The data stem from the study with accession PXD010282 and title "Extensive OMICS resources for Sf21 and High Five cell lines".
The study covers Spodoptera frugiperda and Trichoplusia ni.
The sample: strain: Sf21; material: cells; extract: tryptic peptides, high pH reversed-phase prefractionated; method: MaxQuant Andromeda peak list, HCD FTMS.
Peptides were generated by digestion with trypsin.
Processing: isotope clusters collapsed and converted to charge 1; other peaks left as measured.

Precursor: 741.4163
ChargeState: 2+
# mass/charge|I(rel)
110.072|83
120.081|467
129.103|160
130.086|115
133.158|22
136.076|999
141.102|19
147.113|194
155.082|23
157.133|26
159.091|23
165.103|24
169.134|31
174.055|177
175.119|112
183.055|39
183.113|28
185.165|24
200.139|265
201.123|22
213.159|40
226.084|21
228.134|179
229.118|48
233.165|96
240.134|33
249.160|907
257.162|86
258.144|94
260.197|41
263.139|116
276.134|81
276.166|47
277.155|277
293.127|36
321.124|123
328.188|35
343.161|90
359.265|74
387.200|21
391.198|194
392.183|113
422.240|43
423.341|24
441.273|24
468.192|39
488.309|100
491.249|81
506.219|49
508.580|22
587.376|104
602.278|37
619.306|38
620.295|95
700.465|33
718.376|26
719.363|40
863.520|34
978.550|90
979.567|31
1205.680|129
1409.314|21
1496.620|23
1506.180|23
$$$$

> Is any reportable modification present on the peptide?
No, none to report.

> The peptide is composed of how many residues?
12 amino acid residues.

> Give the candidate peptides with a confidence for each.
YINIDYIVEVLK
Assignment confidence: 99%

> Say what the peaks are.
  136.08 immonium Y
  249.16 a2
  277.16 b2
  200.14 internal IN-CO
  147.11 y1
  391.20 b3
  228.13 internal IN
  129.10 y1-H2O
  1205.68 y10
  130.09 y1-NH3
  392.18 internal IDY
  587.38 y5
  488.31 y4
  978.55 y8
  343.16 internal NID
  491.25 internal DYIV
  359.27 y3
  229.12 internal ID
  260.20 y2
  213.16 internal IV
  619.31 b5
  602.28 b5-NH3
  328.19 internal VEV
  863.52 y7
  700.47 y6
  185.17 internal IV-CO
  441.27 internal IVEV
  201.12 internal ID-CO